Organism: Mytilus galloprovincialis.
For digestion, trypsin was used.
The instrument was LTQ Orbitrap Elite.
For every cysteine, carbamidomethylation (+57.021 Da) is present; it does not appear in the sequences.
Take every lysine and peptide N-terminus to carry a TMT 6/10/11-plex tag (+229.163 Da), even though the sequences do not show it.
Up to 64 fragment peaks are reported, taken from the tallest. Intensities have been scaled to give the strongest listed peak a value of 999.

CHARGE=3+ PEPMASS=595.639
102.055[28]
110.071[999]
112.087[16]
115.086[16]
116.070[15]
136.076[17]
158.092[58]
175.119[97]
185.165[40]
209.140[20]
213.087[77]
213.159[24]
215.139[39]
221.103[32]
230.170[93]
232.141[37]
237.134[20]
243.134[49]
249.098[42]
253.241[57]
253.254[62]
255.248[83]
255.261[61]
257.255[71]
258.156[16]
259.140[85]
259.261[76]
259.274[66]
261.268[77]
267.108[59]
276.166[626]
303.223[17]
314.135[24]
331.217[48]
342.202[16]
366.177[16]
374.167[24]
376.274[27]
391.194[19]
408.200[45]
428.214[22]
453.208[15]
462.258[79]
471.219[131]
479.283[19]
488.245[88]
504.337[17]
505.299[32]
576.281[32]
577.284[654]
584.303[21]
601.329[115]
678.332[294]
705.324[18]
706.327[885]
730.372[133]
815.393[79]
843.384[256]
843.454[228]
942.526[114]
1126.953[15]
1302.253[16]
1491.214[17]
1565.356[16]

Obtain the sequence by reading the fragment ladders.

At charge 3+, a precursor m/z of 595.639 gives a neutral mass of 1783.895 Da.

The y ions, taken from the C-terminus, build up from water plus a proton (19.018):
y1 175.119: +156.101 = R
y2 276.166: +101.047 = T
y3 391.194: +115.028 = D
y4 488.245: +97.051 = P
y5 601.329: +113.084 = L/I
y6 730.372: +129.043 = E
y7 843.454: +113.082 = L/I
y8 942.526: +99.072 = V
Difference between MH+ and the last y ion: 842.38 = residues not identified by this step

Reading the b ions from the N-terminus, with a proton (1.007) as the start:
b1 331.217: +330.210 = T with the terminal +229.16
b2 462.258: +131.041 = M
b3 577.284: +115.026 = D
b4 706.327: +129.043 = E
b5 843.384: +137.057 = H

The peptide matched here is TMDEHVIELPDTR; its mass is calculated as 1783.898 Da. Telling L from I takes more than these masses.

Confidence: 99%
Fragment matches: 102.055 imm. E; 110.071 imm. H; 112.087 imm. R-NH3; 158.092 y1-NH3; 175.119 y1; 185.165 VI-CO internal; 209.140 HV-CO internal; 213.087 PD internal; 213.159 VI internal; 215.139 IE-CO internal; 230.170 intact tag; 237.134 HV internal; 243.134 IE internal; 249.098 EH-H2O internal; 258.156 y2-H2O; 259.140 y2-NH3; 267.108 EH internal; 276.166 y2; 303.223 a1; 314.135 PDT internal; 331.217 b1; 342.202 VIE internal; 366.177 EHV internal; 374.167 y3-NH3; 391.194 y3; 462.258 b2; 471.219 y4-NH3; 488.245 y4; 577.284 b3; 584.303 y5-NH3; 601.329 y5; 678.332 a4; 706.327 b4; 730.372 y6; 815.393 a5; 843.384 b5; 843.454 y7; 942.526 y8